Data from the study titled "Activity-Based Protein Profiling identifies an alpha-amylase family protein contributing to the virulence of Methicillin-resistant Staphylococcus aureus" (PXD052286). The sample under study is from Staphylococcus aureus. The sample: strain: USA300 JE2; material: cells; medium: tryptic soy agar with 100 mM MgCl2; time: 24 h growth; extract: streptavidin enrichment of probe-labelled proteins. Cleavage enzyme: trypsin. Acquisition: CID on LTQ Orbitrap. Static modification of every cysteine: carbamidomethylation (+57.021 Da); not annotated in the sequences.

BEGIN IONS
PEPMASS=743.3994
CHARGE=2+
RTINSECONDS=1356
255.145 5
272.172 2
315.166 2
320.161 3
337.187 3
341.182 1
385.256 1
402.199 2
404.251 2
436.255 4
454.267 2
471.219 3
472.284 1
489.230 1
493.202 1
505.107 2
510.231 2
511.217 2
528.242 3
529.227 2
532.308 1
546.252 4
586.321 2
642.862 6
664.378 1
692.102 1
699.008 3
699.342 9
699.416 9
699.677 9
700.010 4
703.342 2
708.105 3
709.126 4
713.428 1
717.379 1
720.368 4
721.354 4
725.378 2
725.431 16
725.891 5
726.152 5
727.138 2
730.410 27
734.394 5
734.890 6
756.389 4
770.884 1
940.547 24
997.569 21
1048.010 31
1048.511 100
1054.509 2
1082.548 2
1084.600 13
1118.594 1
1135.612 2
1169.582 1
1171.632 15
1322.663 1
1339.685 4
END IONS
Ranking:
1) SNISSGPLPTQSAVK (0.99)
Modified residues: none
Chemical formula: C63H108N18O23
Theoretical neutral mass: 1484.7835 Da
Precursor mass error: +0.5 ppm
Share of listed intensity explained: 38%
Cleavages seen: 10 of 14
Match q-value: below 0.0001
Residues whose order the peaks leave open: S1-N2, P7-L8, P9-T10, A13-V14
Interpreted peaks: 404.25: y4 | 532.31: y5 | 730.41: y7 | 940.55: y9 | 997.57: y10 | 1084.60: y11 | 1171.63: y12 | 586.32: y12²⁺ | 642.86: y13²⁺ | 315.17: b3 | 402.20: b4 | 489.23: b5 | 546.25: b6 | 756.39: b8 | 1082.55: b11 | 1169.58: b12 | 1339.69: b14 | 471.22: b5-H2O | 528.24: b6-H2O | 529.23: b6-NH3 | 1322.66: b14-NH3 | 734.39: p-H2O²⁺ | 734.89: p-NH3²⁺